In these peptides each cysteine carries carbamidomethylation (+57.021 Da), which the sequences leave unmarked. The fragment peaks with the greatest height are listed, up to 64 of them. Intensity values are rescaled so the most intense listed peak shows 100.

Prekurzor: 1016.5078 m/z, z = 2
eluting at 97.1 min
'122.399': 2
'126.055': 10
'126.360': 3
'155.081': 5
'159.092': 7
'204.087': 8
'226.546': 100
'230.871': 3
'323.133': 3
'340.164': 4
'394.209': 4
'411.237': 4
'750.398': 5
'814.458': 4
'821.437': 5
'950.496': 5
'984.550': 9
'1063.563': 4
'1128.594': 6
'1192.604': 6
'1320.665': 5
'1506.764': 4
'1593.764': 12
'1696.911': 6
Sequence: GPNAVSWQEIEAPLFSMR (highly likely)
Modified residues: none | Theoretical neutral mass: 2030.9884 Da | Mass error: +6.2 ppm | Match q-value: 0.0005 | Residues whose order the peaks leave open: G1-P2, N3-A4, S6-W7, I10-E11, P13-R18
Annotation: 155.081 is b2, 159.092 is immonium W, 323.133 is b4-NH3, 340.164 is b4, 750.398 is y6, 821.437 is y7, 1063.563 is y9, 1192.604 is y10, 1320.665 is y11, 1593.764 is y13

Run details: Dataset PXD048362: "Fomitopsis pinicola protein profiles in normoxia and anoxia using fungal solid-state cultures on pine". The sample is from Fomitopsis pinicola. Cleaved with trypsin. The instrument used was Orbitrap Exploris 480.